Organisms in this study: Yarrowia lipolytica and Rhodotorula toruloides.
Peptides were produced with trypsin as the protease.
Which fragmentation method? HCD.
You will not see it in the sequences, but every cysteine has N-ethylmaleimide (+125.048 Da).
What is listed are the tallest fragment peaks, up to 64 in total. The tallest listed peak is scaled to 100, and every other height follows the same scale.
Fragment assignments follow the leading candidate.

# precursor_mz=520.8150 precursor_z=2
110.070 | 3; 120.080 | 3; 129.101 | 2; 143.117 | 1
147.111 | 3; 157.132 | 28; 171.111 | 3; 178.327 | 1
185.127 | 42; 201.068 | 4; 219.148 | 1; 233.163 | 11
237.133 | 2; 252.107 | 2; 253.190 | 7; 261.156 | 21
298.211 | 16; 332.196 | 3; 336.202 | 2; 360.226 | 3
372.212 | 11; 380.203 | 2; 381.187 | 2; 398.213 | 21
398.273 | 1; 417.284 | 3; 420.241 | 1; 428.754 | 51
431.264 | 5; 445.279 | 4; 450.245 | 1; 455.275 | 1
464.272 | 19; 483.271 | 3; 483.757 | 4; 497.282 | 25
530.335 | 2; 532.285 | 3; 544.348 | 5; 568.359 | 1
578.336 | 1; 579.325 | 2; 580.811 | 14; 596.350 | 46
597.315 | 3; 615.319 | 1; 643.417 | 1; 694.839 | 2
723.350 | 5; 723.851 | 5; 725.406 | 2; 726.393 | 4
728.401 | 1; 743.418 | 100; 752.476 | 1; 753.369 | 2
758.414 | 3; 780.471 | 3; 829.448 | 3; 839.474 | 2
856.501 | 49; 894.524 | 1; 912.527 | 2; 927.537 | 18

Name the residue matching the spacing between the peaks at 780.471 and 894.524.
The step is 114.053; asparagine (N) has residue mass 114.043 and matches it.

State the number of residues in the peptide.
9 residues long.

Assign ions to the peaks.
110.070 -> immonium H, 120.080 -> immonium F, 129.101 -> y(1)-H2O, 147.111 -> y(1), 157.132 -> a(2), 185.127 -> b(2), 237.133 -> int VH, 252.107 -> int HN, 261.156 -> y(2), 298.211 -> b(3), 332.196 -> int AIF, 336.202 -> int VVH, 360.226 -> int IFV, 372.212 -> y(6)^2+, 380.203 -> y(3)-H2O, 381.187 -> y(3)-NH3, 398.213 -> y(3), 417.284 -> a(4), 420.241 -> y(7)-NH3^2+, 428.754 -> y(7)^2+, 431.264 -> int AIFV, 445.279 -> b(4), 450.245 -> int VVHN, 464.272 -> y(8)^2+, 483.271 -> int FVVH, 497.282 -> y(4), 544.348 -> b(5), 579.325 -> y(5)-NH3, 596.350 -> y(5), 643.417 -> b(6), 726.393 -> y(6)-NH3, 743.418 -> y(6), 752.476 -> a(7), 780.471 -> b(7), 839.474 -> y(7)-NH3, 856.501 -> y(7), 894.524 -> b(8), 927.537 -> y(8)

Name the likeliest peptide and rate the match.
* LAIFVVHNK | 99%